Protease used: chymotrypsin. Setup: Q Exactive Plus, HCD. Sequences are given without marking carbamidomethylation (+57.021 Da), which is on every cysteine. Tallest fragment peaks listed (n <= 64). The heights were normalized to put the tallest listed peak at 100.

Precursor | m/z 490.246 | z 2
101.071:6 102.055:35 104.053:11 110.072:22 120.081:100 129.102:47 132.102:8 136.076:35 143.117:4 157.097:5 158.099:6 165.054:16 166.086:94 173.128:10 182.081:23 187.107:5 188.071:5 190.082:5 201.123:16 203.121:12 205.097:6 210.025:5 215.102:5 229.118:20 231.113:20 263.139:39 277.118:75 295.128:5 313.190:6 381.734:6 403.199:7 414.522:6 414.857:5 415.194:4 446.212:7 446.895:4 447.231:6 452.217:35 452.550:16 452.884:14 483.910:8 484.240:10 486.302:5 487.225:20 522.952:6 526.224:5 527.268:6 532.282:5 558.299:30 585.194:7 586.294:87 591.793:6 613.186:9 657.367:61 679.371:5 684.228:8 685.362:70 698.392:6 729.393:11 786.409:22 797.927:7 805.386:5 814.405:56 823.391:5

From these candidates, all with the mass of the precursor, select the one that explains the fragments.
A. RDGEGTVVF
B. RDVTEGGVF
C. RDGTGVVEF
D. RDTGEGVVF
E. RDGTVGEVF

RDGTGVVEF, candidate C. Matched b and y fragment ions: 3 for A, 3 for B, 6 for C, 3 for D and 4 for E.

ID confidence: 99%
Fragment assignments: 102.055 (Imm-E) | 120.081 (Imm-F) | 129.102 (GV-CO internal) | 157.097 (GV internal) | 166.086 (y1) | 201.123 (VE-CO internal) | 229.118 (VE internal) | 277.118 (y2-H2O) | 295.128 (y2) | 487.225 (b5) | 558.299 (a6) | 586.294 (b6) | 657.367 (a7) | 685.362 (b7) | 786.409 (a8) | 814.405 (b8)